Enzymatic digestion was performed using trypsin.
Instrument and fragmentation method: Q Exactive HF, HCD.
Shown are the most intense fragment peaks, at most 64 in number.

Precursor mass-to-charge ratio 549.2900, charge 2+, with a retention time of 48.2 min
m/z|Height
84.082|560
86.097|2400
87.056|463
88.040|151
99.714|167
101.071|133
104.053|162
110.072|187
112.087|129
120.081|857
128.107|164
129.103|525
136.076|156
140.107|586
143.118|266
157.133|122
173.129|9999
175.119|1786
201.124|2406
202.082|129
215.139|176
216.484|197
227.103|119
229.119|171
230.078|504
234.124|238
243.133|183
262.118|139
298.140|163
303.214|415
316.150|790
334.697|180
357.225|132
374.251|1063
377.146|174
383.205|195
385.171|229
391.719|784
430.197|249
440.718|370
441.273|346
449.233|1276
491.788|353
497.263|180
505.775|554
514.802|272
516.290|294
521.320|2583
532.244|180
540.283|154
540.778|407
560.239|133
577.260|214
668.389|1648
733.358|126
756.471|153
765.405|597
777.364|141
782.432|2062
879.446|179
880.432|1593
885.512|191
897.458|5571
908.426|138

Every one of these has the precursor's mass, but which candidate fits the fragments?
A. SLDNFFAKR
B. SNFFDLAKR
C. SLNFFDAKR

Option A, SLDNFFAKR. How many b and y ions match? 15 for A, 5 for B and 7 for C.

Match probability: 99%
Peak identities: a2 173.129, y7 897.458, y4 521.320, b2 201.124, imm(L/I) 86.097, y6 782.432, y1 175.119, y5 668.389, y7-NH3 880.432, y7++ 449.233, y3 374.251, imm(F) 120.081, b3 316.150, y6++ 391.719, y6-NH3 765.405, imm(K-NH3) 84.082, y8++ 505.775, int DN 230.078, imm(N) 87.056, y2 303.214, prec-NH3++ 540.778, y7-NH3++ 440.718, b4 430.197, int NF-CO 234.124, b5 577.260, y6-NH3++ 383.205, y5++ 334.697, y8-NH3++ 497.263, y7-H2O 879.446, int DNF 377.146, int LD 229.119, b3-H2O 298.140, prec-H2O++ 540.283, imm(D) 88.040, b7-H2O 777.364, int NF 262.118, b5-NH3 560.239, y3-NH3 357.225, int DN-CO 202.082, imm(R-NH3) 112.087